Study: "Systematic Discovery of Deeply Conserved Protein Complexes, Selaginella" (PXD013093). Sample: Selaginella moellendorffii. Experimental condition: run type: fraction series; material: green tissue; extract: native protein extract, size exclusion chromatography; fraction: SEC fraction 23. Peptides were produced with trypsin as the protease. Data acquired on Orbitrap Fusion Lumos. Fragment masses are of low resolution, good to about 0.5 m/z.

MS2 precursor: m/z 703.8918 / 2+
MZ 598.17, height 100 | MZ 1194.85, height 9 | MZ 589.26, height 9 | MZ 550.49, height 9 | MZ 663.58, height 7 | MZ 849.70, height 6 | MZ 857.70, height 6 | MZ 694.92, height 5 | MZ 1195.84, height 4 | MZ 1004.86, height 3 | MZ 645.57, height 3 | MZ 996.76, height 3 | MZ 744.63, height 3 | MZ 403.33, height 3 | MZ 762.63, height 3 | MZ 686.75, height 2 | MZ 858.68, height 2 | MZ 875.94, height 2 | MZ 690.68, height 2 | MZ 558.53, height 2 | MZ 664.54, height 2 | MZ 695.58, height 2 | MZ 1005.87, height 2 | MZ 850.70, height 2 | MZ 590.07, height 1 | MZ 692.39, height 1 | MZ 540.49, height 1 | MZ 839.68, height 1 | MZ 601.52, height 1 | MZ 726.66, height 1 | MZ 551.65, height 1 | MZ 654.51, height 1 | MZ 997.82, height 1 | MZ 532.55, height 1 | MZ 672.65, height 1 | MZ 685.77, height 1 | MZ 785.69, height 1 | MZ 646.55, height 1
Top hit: VLPTFSVLFNNR
Reliability: very high, 99%
Modified residues: none
Formula: C66H103N17O17
Bond coverage: 7 of 11
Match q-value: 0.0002
Precursor neutral mass: 1405.769 Da
Residues the ladder does not order: V1-L2, P3-T4, N10-R12
Explained peaks:
403.33	y3
550.49	y4
663.58	y5
762.63	y6
849.70	y7
996.76	y8
1194.85	y10
598.17	y10++
744.63	b7
857.70	b8
1004.86	b9
589.26	y10-H2O++
726.66	b7-H2O
551.65	y4 isotope
664.54	y5 isotope
850.70	y7 isotope
858.68	b8 isotope
997.82	y8 isotope
1005.87	b9 isotope
1195.84	y10 isotope